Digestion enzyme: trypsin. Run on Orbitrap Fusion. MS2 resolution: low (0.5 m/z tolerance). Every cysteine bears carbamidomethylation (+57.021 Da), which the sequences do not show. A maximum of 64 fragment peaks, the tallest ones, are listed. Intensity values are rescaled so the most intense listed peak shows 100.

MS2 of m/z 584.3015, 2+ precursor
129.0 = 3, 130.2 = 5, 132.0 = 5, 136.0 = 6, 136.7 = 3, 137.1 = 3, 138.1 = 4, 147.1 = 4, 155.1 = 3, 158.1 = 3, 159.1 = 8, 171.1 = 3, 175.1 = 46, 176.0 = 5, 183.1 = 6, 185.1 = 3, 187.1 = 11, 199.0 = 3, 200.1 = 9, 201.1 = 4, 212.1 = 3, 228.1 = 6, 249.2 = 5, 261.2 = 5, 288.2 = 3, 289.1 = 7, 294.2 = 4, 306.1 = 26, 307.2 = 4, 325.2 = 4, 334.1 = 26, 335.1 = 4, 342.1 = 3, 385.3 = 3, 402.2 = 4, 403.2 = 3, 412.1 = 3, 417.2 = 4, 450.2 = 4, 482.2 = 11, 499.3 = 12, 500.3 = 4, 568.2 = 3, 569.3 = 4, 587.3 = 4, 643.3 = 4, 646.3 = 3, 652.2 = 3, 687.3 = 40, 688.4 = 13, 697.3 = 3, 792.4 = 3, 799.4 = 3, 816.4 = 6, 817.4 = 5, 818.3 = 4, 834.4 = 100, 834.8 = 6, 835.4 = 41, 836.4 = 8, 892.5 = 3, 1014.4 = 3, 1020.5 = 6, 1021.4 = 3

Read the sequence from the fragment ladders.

A neutral mass of 1166.588 Da follows from the precursor at m/z 584.3015 with charge 2+.

We read the y series from the C-terminus, starting from water plus a proton (19.018):
y1 175.1: +156.1 = R
y2 288.2: +113.1 = L/I
y3 402.2: +114.0 = N
y4 499.3: +97.1 = P
y6 687.3: +188.0 = a gap that may be G + M, or S + T (this step gives no order)
y7 834.4: +147.1 = F
y8 1020.5: +186.1 = W
From the last y ion up to MH+: 147.1 = F

Putting the steps together: FWF{188.0}PNLR. This is not a full sequence. L = Leu or Ile.

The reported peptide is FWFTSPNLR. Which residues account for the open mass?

TS accounts for the 188.0 gap (calc. 188.080).
Whole peptide: calculated 1166.587 Da, measured 1166.588.

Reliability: near certain
Annotation: 834.4 [y7], 175.1 [y1], 687.3 [y6], 306.1 [a2], 334.1 [b2], 688.4 [y6 iso1], 499.3 [y4], 482.2 [y4-NH3], 159.1 [Imm-W], 816.4 [y7-H2O], 1020.5 [y8], 402.2 [y3], 569.3 [y5-NH3], 500.3 [y4 iso1], 568.2 [y5-H2O], 385.3 [y3-NH3], 288.2 [y2], 1021.4 [y8 iso1], 158.1 [y1-NH3]